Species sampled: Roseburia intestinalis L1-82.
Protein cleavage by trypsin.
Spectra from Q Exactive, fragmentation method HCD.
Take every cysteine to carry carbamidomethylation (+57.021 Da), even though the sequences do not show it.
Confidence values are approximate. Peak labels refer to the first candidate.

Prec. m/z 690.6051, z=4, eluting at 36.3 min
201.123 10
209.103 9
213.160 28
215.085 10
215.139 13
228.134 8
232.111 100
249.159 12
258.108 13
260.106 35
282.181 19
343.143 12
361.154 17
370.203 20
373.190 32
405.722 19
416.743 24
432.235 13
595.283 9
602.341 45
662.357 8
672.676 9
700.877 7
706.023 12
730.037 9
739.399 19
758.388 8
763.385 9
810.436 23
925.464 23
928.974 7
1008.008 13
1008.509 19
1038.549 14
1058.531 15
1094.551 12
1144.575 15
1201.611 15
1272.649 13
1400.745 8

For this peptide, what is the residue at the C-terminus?
That is arginine (R).

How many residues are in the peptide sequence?
It has 25 residues.

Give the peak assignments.
432.235 is y3; 602.341 is y5; 739.399 is y6; 370.203 is y6 2+; 810.436 is y7; 405.722 is y7 2+; 925.464 is y8; 1038.549 is y9; 1201.611 is y10; 1272.649 is y11; 1400.745 is y12; 700.877 is y12 2+; 758.388 is y13 2+; 928.974 is y16 2+; 1008.008 is y18 2+; 1058.531 is y19 2+; 706.023 is y19 3+; 1144.575 is y21 2+; 763.385 is y21 3+; 213.160 is b2; 373.190 is b3; 201.123 is internal-VT; 209.103 is internal-AH; 228.134 is internal-NL; 232.111 is internal-VC-CO; 260.106 is internal-VC; 343.143 is internal-CVT-H2O; 361.154 is internal-CVT; 1008.509 is y18 2+ isotope

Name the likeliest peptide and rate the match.
LVCVTATGTNNLDKAYLDAHGIAWR (prob. 99%)